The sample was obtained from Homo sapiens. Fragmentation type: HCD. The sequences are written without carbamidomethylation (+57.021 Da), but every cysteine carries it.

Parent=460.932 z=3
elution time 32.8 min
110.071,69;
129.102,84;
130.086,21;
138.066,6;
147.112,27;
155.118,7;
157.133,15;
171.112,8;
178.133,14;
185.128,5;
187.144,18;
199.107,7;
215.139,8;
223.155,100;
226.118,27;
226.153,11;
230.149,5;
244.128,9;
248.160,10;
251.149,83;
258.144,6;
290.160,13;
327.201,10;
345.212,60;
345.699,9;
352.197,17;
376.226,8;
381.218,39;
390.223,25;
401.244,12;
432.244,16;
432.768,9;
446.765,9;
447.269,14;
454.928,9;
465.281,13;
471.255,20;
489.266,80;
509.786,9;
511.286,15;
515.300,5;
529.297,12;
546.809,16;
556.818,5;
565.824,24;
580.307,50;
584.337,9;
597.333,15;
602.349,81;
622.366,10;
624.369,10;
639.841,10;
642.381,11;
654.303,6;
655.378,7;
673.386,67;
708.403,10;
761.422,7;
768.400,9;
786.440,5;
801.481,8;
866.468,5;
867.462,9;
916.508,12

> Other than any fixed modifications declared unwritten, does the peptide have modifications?
The answer is no.

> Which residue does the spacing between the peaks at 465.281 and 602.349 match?
For a gap of 137.068, the match is histidine (H), with residue mass 137.059.

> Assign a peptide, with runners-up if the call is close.
HITLHSAQKFAK
Est. probability: 90%

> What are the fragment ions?
223.155 is a2; 129.102 is y1-H2O; 251.149 is b2; 602.349 is b5; 110.071 is H immonium; 381.218 is y7-H2O²⁺; 147.112 is y1; 390.223 is y7²⁺; 565.824 is y10²⁺; 130.086 is y1-NH3; 187.144 is int IT-CO; 352.197 is b3; 447.269 is b4-H2O; 465.281 is b4; 916.508 is y8; 622.366 is y11²⁺; 454.928 is prec-H2O³⁺; 584.337 is b5-H2O; 215.139 is int IT; 761.422 is y7-H2O; 515.300 is y9²⁺; 556.818 is y10-H2O²⁺

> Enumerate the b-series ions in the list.
b2, b3, b4 and b5.

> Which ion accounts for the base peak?
That's a2 at m/z 223.155, in other words the first 2 residues (HI), charge 1+, minus CO.

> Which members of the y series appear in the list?
y1, y7, y8, y9, y10 and y11.

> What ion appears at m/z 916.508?
That peak, m/z 916.508, is y8: the last 8 residues (HSAQKFAK), charge 1+.